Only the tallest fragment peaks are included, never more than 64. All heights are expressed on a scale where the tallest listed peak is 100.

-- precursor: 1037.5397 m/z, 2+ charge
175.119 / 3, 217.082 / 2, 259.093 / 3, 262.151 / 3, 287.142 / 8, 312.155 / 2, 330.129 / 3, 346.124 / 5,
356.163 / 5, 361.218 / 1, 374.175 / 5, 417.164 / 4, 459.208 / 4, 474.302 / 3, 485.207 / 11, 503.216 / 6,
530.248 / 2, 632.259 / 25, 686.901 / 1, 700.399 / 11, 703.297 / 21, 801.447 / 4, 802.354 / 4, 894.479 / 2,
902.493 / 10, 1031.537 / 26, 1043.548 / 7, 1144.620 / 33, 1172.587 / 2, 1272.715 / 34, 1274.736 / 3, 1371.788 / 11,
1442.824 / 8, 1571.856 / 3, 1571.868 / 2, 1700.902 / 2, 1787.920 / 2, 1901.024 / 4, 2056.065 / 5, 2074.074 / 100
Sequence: (+42.01)-MLSEEAVKIETTPELVSR
How sure: 99%
Other possibilities: none in contention
Chemical formula: C89H152N22O32S
Calculated mass: 2073.0664 Da
Mass error: -0.7 ppm
Matched intensity: 95%
Cleavages seen: 16 of 17
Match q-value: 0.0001
Organism: Nitrososphaera viennensis
Precursor neutral mass: 2073.065 Da
What each peak is:
y1	175.119
int. SE	217.082
int. EE	259.093
y2	262.151
b2	287.142
int. EEA	330.129
int. SEE	346.124
b3-H2O	356.163
y3	361.218
b3	374.175
int. SEEA	417.164
int. LSEE	459.208
y4	474.302
b4-H2O	485.207
b4	503.216
b5	632.259
y6	700.399
b6	703.297
y7	801.447
y16(2+)	894.479
y8	902.493
y9	1031.537
b9	1043.548
y10	1144.620
b10	1172.587
y11	1272.715
y12	1371.788
y13	1442.824
y14	1571.868
y15	1700.902
y16	1787.920
y17	1901.024
precursor	2074.074

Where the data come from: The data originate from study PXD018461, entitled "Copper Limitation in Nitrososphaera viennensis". organism=Nitrososphaera viennensis EN76. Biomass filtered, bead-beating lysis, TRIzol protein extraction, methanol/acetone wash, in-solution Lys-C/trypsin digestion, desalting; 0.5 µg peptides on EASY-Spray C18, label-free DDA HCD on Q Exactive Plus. Experimental condition: strain: EN76; material: cells; treatment: copper limitation (TETA chelator); time: 13 days; extract: TRIzol protein extract. Protein digestion was performed with trypsin. Data acquired on Q Exactive Plus. Multiply charged fragments may be listed at their singly charged m/z, since the data were charge-deconvoluted.